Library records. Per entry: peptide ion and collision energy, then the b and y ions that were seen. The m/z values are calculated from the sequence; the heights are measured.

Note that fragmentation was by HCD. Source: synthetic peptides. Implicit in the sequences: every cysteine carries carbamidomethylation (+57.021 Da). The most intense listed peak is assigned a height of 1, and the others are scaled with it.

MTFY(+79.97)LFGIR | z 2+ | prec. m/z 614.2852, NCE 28
{995.475, 1.00} <y7>
{848.407, 0.69} <y6>
{498.241, 0.62} <y7^2>
{1096.523, 0.45} <y8>
{492.293, 0.34} <y4>
{605.377, 0.33} <y5>
{345.224, 0.29} <y3>
{548.765, 0.28} <y8^2>
{233.095, 0.21} <b2>
{175.119, 0.12} <y1>
{623.194, 0.08} <b4>
{288.203, 0.04} <y2>
{380.164, 0.03} <b3>
{736.278, 0.01} <b5>

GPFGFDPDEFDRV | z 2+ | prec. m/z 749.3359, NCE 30
{877.405, 1.00} <y7>
{1196.522, 0.38} <y10>
{155.081, 0.30} <b2>
{992.432, 0.28} <y8>
{1343.590, 0.17} <y11>
{302.150, 0.14} <b3>
{1139.500, 0.14} <y9>
{359.171, 0.13} <b4>
{665.325, 0.13} <y5>
{621.267, 0.11} <b6>
{274.187, 0.10} <y2>
{506.240, 0.07} <b5>
{720.825, 0.06} <y12^2>
{536.283, 0.05} <y4>
{389.214, 0.03} <y3>
{439.206, 0.03} <y7^2>

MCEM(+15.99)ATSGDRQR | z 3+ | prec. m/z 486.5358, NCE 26
{583.765, 1.00} <y10^2>
{663.780, 1.00} <y11^2>
{292.078, 0.20} <b2>
{519.243, 0.20} <y9^2>
{445.726, 0.11} <y8^2>
{410.207, 0.05} <y7^2>
{230.143, 0.03} <y3^2>
{421.121, 0.03} <b3>
{459.279, 0.03} <y3>
{359.683, 0.02} <y6^2>

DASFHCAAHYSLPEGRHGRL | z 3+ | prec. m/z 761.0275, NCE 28
{862.426, 1.00} <y15^2>
{930.955, 0.66} <y16^2>
{782.411, 0.56} <y14^2>
{746.892, 0.30} <y13^2>
{711.373, 0.21} <y12^2>
{558.231, 0.18} <b5>
{274.103, 0.14} <b3>
{642.844, 0.14} <y11^2>
{348.207, 0.12} <y6^2>
{461.254, 0.09} <y8^2>
{1004.490, 0.09} <y17^2>
{187.071, 0.08} <b2>
{561.312, 0.08} <y10^2>
{718.261, 0.08} <b6>
{1048.006, 0.08} <y18^2>
{624.249, 0.07} <b11^2>
{482.283, 0.06} <y4>
{517.796, 0.05} <y9^2>
{789.298, 0.05} <b7>
{860.336, 0.05} <b8>
{921.501, 0.04} <y8>
{499.201, 0.03} <b9^2>
{900.400, 0.03} <b16^2>
{997.394, 0.03} <b9>
{580.733, 0.02} <b10^2>
{695.406, 0.02} <y6>

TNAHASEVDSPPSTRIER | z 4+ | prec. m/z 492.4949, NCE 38
{521.786, 1.00} <y9^2>
{478.270, 0.72} <y8^2>
{429.743, 0.62} <y7^2>
{175.119, 0.37} <y1>
{579.299, 0.36} <y10^2>
{711.306, 0.23} <b7>
{495.231, 0.17} <b5>
{424.194, 0.12} <b4>
{319.182, 0.09} <y8^3>
{582.263, 0.09} <b6>
{772.389, 0.08} <y14^2>
{628.833, 0.07} <y11^2>
{858.479, 0.07} <y7>
{736.871, 0.06} <y13^2>
{216.098, 0.05} <b2>
{381.217, 0.05} <y6^2>
{925.401, 0.04} <b9>
{287.135, 0.03} <b3>
{356.156, 0.03} <b7^2>
{417.246, 0.03} <y3>
{810.374, 0.03} <b8>
{304.162, 0.02} <y2>
{337.701, 0.01} <y5^2>
{560.948, 0.01} <y15^3>

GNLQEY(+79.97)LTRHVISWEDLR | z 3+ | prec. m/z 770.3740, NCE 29
{288.203, 1.00} <y2>
{948.954, 0.63} <y14^2>
{1011.459, 0.52} <b16^2>
{918.468, 0.48} <y7>
{805.384, 0.33} <y6>
{172.072, 0.32} <b2>
{696.327, 0.29} <b11^2>
{884.433, 0.26} <y13^2>
{646.793, 0.23} <b10^2>
{1012.983, 0.23} <y15^2>
{752.869, 0.22} <b12^2>
{285.156, 0.19} <b3>
{1069.525, 0.17} <y16^2>
{706.376, 0.12} <y11^2>
{762.918, 0.11} <y12^2>
{953.946, 0.11} <b15^2>
{1017.536, 0.11} <y8>
{718.352, 0.10} <y5>
{1155.519, 0.10} <b9>
{175.119, 0.08} <y1>
{542.257, 0.07} <b5>
{413.214, 0.05} <b4>
{532.273, 0.05} <y4>

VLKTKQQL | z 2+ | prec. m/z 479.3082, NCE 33
{745.457, 1.00} <y6>
{617.362, 0.47} <y5>
{373.232, 0.37} <y6^2>
{429.774, 0.26} <y7^2>
{858.541, 0.20} <y7>
{213.160, 0.19} <b2>
{516.314, 0.15} <y4>
{388.219, 0.07} <y3>
{132.102, 0.05} <y1>
{442.302, 0.05} <b4>
{698.456, 0.05} <b6>
{260.160, 0.04} <y2>
{413.761, 0.04} <b7^2>
{349.732, 0.02} <b6^2>
{570.397, 0.02} <b5>
{341.255, 0.01} <b3>
{826.515, 0.01} <b7>

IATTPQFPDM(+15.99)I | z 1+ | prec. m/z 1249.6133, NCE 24
{863.397, 1.00} <y7>
{759.404, 0.38} <b7>
{638.285, 0.20} <y5>
{491.217, 0.17} <y4>
{964.444, 0.13} <y8>
{1065.492, 0.08} <y9>
{1118.519, 0.08} <b10>
{971.483, 0.05} <b9>
{612.335, 0.03} <b6>
{856.456, 0.02} <b8>
{1136.529, 0.01} <y10>

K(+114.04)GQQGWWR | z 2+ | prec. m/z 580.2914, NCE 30
{917.438, 1.00} <y7>
{604.299, 0.93} <y4>
{732.358, 0.67} <y5>
{860.416, 0.61} <y6>
{361.198, 0.56} <y2>
{175.119, 0.40} <y1>
{428.225, 0.30} <b3>
{300.167, 0.24} <b2>
{547.278, 0.20} <y3>
{556.284, 0.20} <b4>
{799.385, 0.18} <b6>
{985.464, 0.10} <b7>
{613.305, 0.06} <b5>
{430.712, 0.02} <y6^2>

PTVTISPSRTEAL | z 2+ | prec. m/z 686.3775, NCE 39
{860.447, 1.00} <y8>
{1074.579, 0.91} <y10>
{199.108, 0.70} <b2>
{773.415, 0.62} <y7>
{973.531, 0.52} <y9>
{1173.647, 0.49} <y11>
{1274.695, 0.29} <y12>
{399.224, 0.23} <b4>
{298.176, 0.17} <b3>
{132.102, 0.08} <y1>
{470.267, 0.08} <b9^2>
{203.139, 0.06} <y2>
{676.362, 0.05} <y6>
{387.211, 0.04} <y7^2>

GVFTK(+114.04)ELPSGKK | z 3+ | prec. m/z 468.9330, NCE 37
{516.314, 1.00} <y5>
{419.261, 0.29} <y4>
{758.441, 0.25} <y7>
{157.097, 0.21} <b2>
{629.398, 0.18} <y6>
{258.661, 0.16} <y5^2>
{332.229, 0.16} <y3>
{147.113, 0.13} <y1>
{1000.579, 0.11} <y8>
{275.208, 0.09} <y2>
{500.793, 0.08} <y8^2>
{551.317, 0.08} <y9^2>
{624.851, 0.05} <y10^2>
{776.394, 0.05} <b6>
{304.166, 0.02} <b3>

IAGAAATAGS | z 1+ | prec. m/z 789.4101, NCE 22
{627.346, 1.00} <b8>
{455.261, 0.54} <b6>
{556.309, 0.47} <b7>
{684.367, 0.39} <b9>
{384.224, 0.20} <b5>
{406.193, 0.16} <y5>
{605.289, 0.16} <y8>
{477.230, 0.14} <y6>
{335.156, 0.05} <y4>
{313.187, 0.04} <b4>
{548.267, 0.03} <y7>
{676.326, 0.03} <y9>
{234.108, 0.01} <y3>